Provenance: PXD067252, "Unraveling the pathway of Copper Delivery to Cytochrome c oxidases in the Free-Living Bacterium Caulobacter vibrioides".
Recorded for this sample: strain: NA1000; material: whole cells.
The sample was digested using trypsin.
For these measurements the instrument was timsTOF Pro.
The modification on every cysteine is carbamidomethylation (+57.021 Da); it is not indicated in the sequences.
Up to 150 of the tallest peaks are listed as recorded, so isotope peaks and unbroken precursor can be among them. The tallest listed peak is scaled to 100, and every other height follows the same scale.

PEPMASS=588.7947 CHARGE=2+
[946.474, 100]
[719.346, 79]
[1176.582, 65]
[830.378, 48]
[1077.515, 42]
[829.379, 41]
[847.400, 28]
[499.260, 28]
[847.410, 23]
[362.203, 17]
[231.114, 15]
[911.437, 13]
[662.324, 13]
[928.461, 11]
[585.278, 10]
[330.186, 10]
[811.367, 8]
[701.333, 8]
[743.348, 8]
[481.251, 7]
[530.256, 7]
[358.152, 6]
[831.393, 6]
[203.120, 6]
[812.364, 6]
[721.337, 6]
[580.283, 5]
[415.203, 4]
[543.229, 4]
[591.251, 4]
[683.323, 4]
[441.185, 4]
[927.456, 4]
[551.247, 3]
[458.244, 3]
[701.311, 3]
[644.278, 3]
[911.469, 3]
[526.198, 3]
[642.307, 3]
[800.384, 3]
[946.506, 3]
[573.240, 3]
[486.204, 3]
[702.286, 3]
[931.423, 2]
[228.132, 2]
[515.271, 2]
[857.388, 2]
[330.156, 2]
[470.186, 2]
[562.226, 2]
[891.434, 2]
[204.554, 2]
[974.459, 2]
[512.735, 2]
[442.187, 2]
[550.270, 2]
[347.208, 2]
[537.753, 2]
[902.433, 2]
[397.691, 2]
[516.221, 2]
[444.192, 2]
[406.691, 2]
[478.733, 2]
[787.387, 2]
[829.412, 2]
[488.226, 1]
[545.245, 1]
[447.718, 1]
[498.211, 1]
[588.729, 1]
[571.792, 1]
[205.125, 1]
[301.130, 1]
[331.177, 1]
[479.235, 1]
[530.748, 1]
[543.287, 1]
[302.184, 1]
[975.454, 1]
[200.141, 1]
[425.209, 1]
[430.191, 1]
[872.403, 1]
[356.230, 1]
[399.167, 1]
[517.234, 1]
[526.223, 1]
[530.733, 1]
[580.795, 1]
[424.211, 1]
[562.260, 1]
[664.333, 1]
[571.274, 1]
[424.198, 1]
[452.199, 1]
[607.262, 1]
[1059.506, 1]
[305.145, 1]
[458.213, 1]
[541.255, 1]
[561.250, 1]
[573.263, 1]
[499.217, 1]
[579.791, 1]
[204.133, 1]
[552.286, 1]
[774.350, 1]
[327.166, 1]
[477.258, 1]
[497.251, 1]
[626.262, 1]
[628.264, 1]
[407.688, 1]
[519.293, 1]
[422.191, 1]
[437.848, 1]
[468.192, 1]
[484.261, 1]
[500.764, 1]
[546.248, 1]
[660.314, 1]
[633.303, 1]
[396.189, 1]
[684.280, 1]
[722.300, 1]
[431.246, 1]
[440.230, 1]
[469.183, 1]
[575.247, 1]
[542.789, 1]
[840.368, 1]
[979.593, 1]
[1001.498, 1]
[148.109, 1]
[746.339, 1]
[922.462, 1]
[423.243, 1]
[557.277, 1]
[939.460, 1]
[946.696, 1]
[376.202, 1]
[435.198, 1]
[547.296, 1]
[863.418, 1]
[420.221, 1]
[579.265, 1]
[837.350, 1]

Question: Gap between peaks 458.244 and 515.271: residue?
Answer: A gap of 57.027 fits glycine (G), residue mass 57.021.

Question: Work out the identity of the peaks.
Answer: 200.141 is int(VQ-CO), 203.120 is a2, 204.133 is y2, 228.132 is int(VQ), 231.114 is b2, 301.130 is int(YH), 330.186 is b3, 358.152 is int(GYH), 362.203 is y4, 415.203 is y8-H2O^2, 424.211 is y8^2, 440.230 is b4-H2O, 458.244 is b4, 481.251 is y5-H2O, 497.251 is b5-H2O, 499.260 is y5, 515.271 is b5, 530.256 is y10-H2O^2, 530.748 is y10-NH3^2, 579.791 is prec-H2O^2, 580.283 is prec-NH3^2, 660.314 is b6-H2O, 662.324 is y6, 701.333 is y7-H2O, 719.346 is y7, 829.379 is y8-H2O, 830.378 is y8-NH3, 847.410 is y8, 872.403 is b8, 928.461 is y9-H2O, 946.474 is y9, 1059.506 is y10-H2O, 1077.515 is y10, 1176.582 is prec

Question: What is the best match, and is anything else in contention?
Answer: VMVQGYHGTGK
Probability: 99%

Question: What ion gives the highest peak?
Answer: The ion observed at m/z 946.474 is y9. It represents the last 9 residues (VQGYHGTGK), charge 1+.

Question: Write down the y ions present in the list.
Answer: y2, y4, y5, y6, y7, y8, y9 and y10.

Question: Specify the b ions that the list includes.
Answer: b2, b3, b4, b5 and b8.